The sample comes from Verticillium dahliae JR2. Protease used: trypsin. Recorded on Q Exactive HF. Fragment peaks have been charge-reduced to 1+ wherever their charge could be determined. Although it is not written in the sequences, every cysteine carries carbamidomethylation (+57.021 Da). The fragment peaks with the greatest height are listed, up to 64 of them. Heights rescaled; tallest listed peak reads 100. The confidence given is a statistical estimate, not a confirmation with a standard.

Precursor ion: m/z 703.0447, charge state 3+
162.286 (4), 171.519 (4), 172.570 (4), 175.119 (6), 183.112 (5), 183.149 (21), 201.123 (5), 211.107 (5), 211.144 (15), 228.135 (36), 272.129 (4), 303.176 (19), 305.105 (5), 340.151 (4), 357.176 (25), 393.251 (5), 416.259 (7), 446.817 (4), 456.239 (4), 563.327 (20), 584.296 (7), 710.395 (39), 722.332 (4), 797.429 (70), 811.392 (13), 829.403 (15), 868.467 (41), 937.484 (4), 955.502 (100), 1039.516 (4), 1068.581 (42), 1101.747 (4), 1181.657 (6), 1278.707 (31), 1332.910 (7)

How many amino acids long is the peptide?
It contains 21 residues.

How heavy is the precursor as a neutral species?
2106.112 Da, calculated as (m/z − 1.00728) × 3.

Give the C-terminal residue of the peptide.
The residue is arginine (R).

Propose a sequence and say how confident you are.
1. VQEVGASSAPLLSASFFIGAR, 99%

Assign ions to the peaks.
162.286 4 ?
171.519 4 ?
172.570 4 ?
175.119 6 y1
183.112 5 int(LS-18)
183.149 21 int(PL-28)
201.123 5 int(LS)
211.107 5 b2-17
211.144 15 int(PL)
228.135 36 b2
272.129 4 ?
303.176 19 y3
305.105 5 ?
340.151 4 b3-17
357.176 25 b3
393.251 5 ?
416.259 7 y4
446.817 4 ?
456.239 4 b4
563.327 20 y5
584.296 7 b6
710.395 39 y6
722.332 4 ?
797.429 70 y7
811.392 13 b9-18
829.403 15 b9
868.467 41 y8
937.484 4 y9-18
955.502 100 y9
1039.516 4 ?
1068.581 42 y10
1101.747 4 ?
1181.657 6 y11
1278.707 31 y12
1332.910 7 ?

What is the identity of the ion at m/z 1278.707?
You are looking at y12 at m/z 1278.707, which corresponds to the last 12 residues (PLLSASFFIGAR), charge 1+.

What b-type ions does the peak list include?
b2, b3, b4, b6 and b9.